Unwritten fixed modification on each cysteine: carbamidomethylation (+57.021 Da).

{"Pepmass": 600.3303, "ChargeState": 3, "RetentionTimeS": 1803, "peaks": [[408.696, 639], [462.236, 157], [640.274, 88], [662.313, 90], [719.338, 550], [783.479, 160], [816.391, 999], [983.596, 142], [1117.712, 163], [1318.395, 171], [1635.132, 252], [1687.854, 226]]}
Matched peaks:
| m/z | ion |
|---|---|
| 462.24 | y4 |
| 662.31 | y6 |
| 719.34 | y7 |
| 816.39 | y8 |
| 408.70 | y8++ |
| 783.48 | b7 |
| 983.60 | b9 |
Best candidate: ILLKPSMVTPGAEATDR
Match confidence: 90%
Mods: none; Elemental formula: C78H135N21O25S; Error: +1.8 ppm; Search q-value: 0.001; Observed mass: 1797.969 Da; Specificity: one end was not made by the enzyme

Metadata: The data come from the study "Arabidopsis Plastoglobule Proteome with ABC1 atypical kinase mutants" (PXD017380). The biological source of the sample is Arabidopsis thaliana. Proteins were subjected to digestion with trypsin. Spectrometer: Q Exactive.